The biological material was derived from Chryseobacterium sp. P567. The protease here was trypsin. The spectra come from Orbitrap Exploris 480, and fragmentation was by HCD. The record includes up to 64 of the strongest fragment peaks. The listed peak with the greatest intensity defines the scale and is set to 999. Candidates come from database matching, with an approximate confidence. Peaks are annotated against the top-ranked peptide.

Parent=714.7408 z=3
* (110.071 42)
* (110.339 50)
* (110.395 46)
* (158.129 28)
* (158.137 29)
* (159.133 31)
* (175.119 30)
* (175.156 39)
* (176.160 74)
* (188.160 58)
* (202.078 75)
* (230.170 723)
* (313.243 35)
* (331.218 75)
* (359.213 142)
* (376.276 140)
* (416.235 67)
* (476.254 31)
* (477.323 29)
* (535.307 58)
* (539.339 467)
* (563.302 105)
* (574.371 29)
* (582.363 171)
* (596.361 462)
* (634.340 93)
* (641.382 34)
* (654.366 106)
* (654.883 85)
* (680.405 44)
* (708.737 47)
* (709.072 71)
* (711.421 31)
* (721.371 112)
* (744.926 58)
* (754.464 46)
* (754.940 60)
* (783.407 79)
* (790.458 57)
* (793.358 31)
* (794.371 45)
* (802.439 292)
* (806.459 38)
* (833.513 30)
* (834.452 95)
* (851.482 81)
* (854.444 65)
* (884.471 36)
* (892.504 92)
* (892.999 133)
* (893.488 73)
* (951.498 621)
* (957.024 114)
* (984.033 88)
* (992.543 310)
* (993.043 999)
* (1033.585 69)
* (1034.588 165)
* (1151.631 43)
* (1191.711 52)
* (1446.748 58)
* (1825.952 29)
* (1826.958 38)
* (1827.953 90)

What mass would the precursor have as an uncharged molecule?
Mass (neutral) 2141.201 Da, computed as (m/z − 1.00728) × 3.

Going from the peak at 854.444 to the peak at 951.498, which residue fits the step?
gap=97.054; residue=proline (P); residue mass=97.053

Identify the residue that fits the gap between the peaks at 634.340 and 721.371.
Gap 87.031: serine (S), residue mass 87.032.

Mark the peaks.
376.276 = y1+, 539.339 = y2+, 654.366 = y3+, 783.407 = y4+, 854.444 = y5+, 951.498 = y6+, 476.254 = y6++, 654.883 = y7++, 711.421 = y8++, 754.940 = y9++, 790.458 = y10++, 892.504 = y12++, 359.213 = b1+, 416.235 = b2+, 563.302 = b3+, 634.340 = b4+, 721.371 = b5+, 834.452 = b6+, 1191.711 = b7+, 596.361 = b7++, 680.405 = b9++, 744.926 = b10++, 802.439 = b11++, 331.218 = a1+, 535.307 = a3+, 806.459 = a6+, 708.737 = precursor-H2O+++, 230.170 = cleaved tag, 709.072 = precursor-H2O+++ isotope, 892.999 = y12++ isotope

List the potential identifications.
{"(+229.16)-EGFASLK(+229.16)PAEDYK(+229.16)": "99%"}

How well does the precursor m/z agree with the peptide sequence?
The m/z calculates to 714.7398, so the error is +1.3 ppm.

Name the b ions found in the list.
b1, b2, b3, b4, b5, b6, b7, b9, b10 and b11.

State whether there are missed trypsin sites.
No missed cleavages.

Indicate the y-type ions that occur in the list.
y1, y2, y3, y4, y5, y6, y7, y8, y9, y10 and y12.